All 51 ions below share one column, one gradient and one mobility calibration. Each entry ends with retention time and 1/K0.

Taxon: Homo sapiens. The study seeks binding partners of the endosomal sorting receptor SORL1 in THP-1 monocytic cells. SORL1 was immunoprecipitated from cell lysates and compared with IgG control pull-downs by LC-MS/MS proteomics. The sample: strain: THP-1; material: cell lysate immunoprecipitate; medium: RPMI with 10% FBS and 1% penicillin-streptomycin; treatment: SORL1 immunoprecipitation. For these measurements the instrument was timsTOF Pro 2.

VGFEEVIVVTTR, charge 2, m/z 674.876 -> 1/K0 0.932, RT 29.6 min
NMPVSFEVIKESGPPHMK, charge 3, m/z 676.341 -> 1/K0 0.920, RT 24.7 min
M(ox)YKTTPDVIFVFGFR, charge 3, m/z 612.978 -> 1/K0 0.833, RT 36.6 min
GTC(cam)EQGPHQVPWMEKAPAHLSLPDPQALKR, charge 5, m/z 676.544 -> 1/K0 0.951, RT 26.9 min
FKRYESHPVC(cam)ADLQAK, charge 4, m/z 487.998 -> 1/K0 0.833, RT 10.4 min
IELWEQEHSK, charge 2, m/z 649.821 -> 1/K0 0.940, RT 14.9 min
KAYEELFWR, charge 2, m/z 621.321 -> 1/K0 0.945, RT 23.0 min
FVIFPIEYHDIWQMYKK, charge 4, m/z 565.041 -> 1/K0 0.819, RT 38.6 min
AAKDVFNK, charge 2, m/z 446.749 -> 1/K0 0.773, RT 6.5 min
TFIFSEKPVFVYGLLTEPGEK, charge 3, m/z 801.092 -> 1/K0 0.948, RT 40.0 min
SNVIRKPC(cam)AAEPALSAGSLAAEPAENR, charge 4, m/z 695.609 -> 1/K0 0.996, RT 19.3 min
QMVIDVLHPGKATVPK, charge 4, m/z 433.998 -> 1/K0 0.769, RT 22.4 min
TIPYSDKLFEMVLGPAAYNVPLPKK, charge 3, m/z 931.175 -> 1/K0 1.169, RT 40.7 min
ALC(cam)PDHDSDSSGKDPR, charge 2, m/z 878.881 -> 1/K0 1.072, RT 6.1 min
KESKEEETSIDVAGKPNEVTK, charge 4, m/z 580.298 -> 1/K0 0.894, RT 10.2 min
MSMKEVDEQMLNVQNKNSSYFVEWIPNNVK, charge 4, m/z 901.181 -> 1/K0 0.932, RT 35.4 min
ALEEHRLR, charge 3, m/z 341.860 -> 1/K0 0.672, RT 6.1 min
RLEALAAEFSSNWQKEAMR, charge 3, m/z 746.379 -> 1/K0 0.997, RT 28.6 min
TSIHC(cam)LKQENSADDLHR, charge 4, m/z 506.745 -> 1/K0 0.760, RT 9.1 min
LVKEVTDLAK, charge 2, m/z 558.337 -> 1/K0 0.928, RT 14.4 min
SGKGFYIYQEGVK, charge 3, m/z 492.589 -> 1/K0 0.776, RT 17.4 min
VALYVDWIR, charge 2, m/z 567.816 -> 1/K0 0.882, RT 32.5 min
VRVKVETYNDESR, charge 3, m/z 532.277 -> 1/K0 0.828, RT 8.6 min
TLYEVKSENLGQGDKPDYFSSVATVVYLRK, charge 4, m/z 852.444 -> 1/K0 1.071, RT 30.4 min
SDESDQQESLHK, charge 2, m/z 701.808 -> 1/K0 0.950, RT 5.7 min
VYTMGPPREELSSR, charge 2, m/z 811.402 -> 1/K0 1.065, RT 15.8 min
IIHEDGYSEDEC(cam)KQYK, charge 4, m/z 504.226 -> 1/K0 0.807, RT 9.3 min
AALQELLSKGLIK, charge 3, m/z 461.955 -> 1/K0 0.770, RT 30.9 min
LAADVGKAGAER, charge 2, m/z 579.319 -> 1/K0 0.907, RT 7.7 min
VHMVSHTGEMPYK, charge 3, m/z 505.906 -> 1/K0 0.843, RT 10.5 min
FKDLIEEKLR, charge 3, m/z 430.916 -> 1/K0 0.776, RT 17.3 min
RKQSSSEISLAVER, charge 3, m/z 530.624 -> 1/K0 0.792, RT 11.8 min
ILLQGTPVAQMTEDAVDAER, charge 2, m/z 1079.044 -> 1/K0 1.198, RT 35.0 min
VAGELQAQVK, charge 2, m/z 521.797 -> 1/K0 0.828, RT 11.0 min
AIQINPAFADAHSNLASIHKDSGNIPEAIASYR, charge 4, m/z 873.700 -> 1/K0 1.002, RT 29.3 min
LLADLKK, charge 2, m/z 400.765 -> 1/K0 0.754, RT 8.4 min
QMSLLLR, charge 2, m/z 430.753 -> 1/K0 0.794, RT 22.8 min
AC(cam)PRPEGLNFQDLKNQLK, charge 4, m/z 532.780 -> 1/K0 0.860, RT 24.2 min
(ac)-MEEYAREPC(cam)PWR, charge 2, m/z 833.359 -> 1/K0 1.055, RT 24.8 min
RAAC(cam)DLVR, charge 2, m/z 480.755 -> 1/K0 0.814, RT 7.3 min
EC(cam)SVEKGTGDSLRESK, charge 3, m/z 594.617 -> 1/K0 0.859, RT 6.8 min
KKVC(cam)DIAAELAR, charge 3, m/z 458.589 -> 1/K0 0.735, RT 15.6 min
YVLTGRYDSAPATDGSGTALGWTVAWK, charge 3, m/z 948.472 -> 1/K0 1.012, RT 33.1 min
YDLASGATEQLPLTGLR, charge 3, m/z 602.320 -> 1/K0 0.823, RT 30.8 min
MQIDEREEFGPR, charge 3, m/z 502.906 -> 1/K0 0.782, RT 16.1 min
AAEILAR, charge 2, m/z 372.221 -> 1/K0 0.714, RT 10.3 min
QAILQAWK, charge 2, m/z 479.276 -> 1/K0 0.821, RT 9.7 min
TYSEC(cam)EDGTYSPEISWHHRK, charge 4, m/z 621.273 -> 1/K0 0.845, RT 14.4 min
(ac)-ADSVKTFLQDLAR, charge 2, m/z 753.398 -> 1/K0 1.034, RT 40.0 min
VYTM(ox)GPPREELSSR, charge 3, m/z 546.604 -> 1/K0 0.789, RT 11.7 min
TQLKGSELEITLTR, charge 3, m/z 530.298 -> 1/K0 0.784, RT 21.9 min